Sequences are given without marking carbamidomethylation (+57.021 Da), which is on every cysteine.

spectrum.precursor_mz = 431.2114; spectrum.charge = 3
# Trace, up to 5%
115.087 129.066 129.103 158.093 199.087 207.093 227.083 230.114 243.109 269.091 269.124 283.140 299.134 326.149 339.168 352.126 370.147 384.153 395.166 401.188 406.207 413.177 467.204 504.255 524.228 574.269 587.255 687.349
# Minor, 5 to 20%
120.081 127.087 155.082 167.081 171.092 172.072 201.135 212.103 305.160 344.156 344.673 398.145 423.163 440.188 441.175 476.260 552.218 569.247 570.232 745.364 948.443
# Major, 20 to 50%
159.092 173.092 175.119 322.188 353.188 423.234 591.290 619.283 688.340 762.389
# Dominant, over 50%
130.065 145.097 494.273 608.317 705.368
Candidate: TAGNWGPNATFR
Estimated confidence: 99%
Competing matches: none found
Modifications: none; Formula: C57H82N18O17; Error: +1.4 ppm; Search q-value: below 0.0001; Source protein: Amine oxidase domain-containing protein (SMACR_02507, A0A8S8ZV60); Position in protein: 198-209
Ions assigned: 120.081 is F immonium | 129.066 is AG internal | 145.097 is a(2) | 155.082 is b(2)-18 | 158.093 is y(1)-17 | 159.092 is W immonium | 172.072 is GN internal | 173.092 is b(2) | 175.119 is y(1) | 212.103 is b(3)-18 | 230.114 is b(3) | 243.109 is AGN internal | 269.124 is GPN internal | 283.140 is PNA internal | 305.160 is y(2)-17 | 322.188 is y(2) | 326.149 is b(4)-18 | 344.156 is b(4) | 344.673 is y(6)-17^2 | 353.188 is y(6)^2 | 406.207 is y(3)-17 | 423.234 is y(3) | 476.260 is y(4)-18 | 494.273 is y(4) | 569.247 is b(6)-18 | 570.232 is b(6)-17 | 587.255 is b(6) | 591.290 is y(5)-17 | 608.317 is y(5) | 688.340 is y(6)-17 | 705.368 is y(6) | 745.364 is y(7)-17 | 762.389 is y(7)

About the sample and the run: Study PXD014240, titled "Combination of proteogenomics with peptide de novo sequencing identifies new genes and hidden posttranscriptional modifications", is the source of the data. Species sampled: Sordaria macrospora. Recorded for this sample: strain: R19027 (wild type); genotype: wild type; genome: PRJNA391581; material: mycelium; time: 7 days; medium: BMM liquid medium; method: trypsin digestion, pH 8. For digestion, trypsin was used.